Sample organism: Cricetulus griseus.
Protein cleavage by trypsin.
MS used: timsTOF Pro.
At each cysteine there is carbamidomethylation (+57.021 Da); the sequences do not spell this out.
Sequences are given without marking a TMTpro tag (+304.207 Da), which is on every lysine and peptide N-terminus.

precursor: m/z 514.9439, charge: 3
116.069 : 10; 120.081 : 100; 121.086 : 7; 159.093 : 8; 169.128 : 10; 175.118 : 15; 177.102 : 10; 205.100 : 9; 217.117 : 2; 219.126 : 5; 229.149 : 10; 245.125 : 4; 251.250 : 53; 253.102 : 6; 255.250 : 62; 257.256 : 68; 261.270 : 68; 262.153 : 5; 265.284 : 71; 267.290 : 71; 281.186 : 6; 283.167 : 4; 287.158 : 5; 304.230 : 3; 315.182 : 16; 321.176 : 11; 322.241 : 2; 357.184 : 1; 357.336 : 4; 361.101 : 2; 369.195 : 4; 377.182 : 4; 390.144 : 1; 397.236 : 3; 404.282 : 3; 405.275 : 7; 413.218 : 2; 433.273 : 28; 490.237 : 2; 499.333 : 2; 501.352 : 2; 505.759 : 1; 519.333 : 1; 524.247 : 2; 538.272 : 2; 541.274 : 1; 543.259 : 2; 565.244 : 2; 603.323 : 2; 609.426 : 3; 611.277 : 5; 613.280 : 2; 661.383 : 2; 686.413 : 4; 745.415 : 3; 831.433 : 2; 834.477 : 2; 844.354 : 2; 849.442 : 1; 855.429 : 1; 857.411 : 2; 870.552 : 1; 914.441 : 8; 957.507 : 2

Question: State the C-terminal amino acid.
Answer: R, that is, arginine.

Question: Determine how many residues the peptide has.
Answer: Length: 11 residues.

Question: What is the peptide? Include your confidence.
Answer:
1) QPVGFVSFDSR - 0.99

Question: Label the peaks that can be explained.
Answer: 120.081: immonium F; 121.086: immonium F iso1; 175.118: y1; 245.125: y2-17; 262.153: y2; 377.182: y3; 405.275: a1; 433.273: b1; 524.247: y4; 611.277: y5; 686.413: b4; 857.411: y7; 914.441: y8

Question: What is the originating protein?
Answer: RNA binding protein gene with multiple splicing (Rbpms, A0A8C2LG43), residues 61 to 71.

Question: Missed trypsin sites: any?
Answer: Count: 0.

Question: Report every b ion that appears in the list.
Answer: b1 and b4.

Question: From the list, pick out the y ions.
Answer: y1, y2, y3, y4, y5, y7 and y8.